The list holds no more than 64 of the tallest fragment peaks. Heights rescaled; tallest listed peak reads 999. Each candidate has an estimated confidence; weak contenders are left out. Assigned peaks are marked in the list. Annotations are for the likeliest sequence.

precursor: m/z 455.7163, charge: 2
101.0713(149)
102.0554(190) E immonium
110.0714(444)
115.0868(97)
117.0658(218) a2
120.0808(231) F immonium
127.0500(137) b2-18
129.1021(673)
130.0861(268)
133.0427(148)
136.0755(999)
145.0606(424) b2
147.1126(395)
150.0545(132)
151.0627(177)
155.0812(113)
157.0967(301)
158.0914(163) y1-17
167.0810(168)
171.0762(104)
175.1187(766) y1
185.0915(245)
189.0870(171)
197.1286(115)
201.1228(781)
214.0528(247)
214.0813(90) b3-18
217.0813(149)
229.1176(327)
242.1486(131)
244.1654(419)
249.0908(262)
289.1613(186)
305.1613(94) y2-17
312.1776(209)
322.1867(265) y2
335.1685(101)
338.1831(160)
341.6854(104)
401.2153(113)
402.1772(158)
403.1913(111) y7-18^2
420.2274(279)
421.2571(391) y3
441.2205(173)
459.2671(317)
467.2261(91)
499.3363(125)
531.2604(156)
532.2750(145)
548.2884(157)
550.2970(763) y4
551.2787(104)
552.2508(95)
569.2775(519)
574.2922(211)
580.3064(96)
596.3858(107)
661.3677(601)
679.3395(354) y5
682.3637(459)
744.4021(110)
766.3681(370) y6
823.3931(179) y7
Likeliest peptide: SGSEEVFR
Match confidence: 99%
Molecular formula: C38H59N11O15
Calculated mass: 909.4192 Da
Bond coverage: 7 of 7
Source protein: Disheveled-associated activator of morphogenesis 1 (Daam1, Q8BPM0)
Location: 798-805
Protein's organism: Mus musculus

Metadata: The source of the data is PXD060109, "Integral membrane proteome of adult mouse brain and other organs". The sample derives from Mus musculus. The sample: genotype: wild type; material: spleen; extract: integral membrane fraction (carbonate-extracted); time: adult. The protein sample was treated with trypsin for digestion.